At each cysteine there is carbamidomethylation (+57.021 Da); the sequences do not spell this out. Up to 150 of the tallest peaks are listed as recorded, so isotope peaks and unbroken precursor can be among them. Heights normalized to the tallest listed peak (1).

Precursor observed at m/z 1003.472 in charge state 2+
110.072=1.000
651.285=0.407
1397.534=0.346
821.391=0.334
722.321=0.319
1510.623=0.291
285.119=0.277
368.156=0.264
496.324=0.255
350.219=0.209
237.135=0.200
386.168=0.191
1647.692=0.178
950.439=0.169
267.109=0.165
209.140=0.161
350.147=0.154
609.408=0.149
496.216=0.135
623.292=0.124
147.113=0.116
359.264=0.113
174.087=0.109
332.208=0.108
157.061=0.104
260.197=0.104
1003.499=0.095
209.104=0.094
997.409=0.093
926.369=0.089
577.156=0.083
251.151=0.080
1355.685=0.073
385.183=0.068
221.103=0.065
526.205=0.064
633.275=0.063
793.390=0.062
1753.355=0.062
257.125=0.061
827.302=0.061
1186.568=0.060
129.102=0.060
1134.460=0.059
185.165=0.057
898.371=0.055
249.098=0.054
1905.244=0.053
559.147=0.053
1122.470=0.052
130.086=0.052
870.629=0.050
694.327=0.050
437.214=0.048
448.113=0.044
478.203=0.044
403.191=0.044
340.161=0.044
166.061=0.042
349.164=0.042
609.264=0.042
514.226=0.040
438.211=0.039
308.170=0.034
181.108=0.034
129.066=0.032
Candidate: [+27.9949]-QQTQHAVEGDCDIHVLK, probability 90%
Mods: formylation on the N-terminus
Molecular formula: C83H132N26O30S
Monoisotopic mass: 2004.9323 Da
Matched intensity: 78%
Cleavages seen: 13 of 16
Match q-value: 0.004
Protein: Alpha-2-HS-glycoprotein (AHSG, P12763)
Location: 104-120
Assignments: immonium H 110.072 | a1 129.066 | y1-18 129.102 | y1-17 130.086 | y1 147.113 | b1 157.061 | HA-28 internal 181.108 | HA internal 209.104 | HV-28 internal 209.140 | HV internal 237.135 | IH internal 251.151 | a2 257.125 | y2 260.197 | b2-18 267.109 | b2 285.119 | HAV internal 308.170 | IHV internal 350.219 | y3 359.264 | b3-18 368.156 | b3 386.168 | HAVE internal 437.214 | TQHA internal 438.211 | GDCD internal 448.113 | b4-18 496.216 | y4 496.324 | b4 514.226 | CDIH internal 526.205 | y5 609.408 | a5 623.292 | b5-18 633.275 | b5 651.285 | a6 694.327 | b6 722.321 | a7 793.390 | b7 821.391 | b8 950.439 | b12 1397.534 | b13 1510.623 | b14 1647.692

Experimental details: Sample source (organism): Mus musculus. Recorded for this sample: material: small intestine-derived extracellular vesicles; treatment: high-fat diet; extract: ultracentrifugation and sucrose cushion EV pellet. Digestion of the proteins employed trypsin. What were the spectra measured on? Q Exactive HF.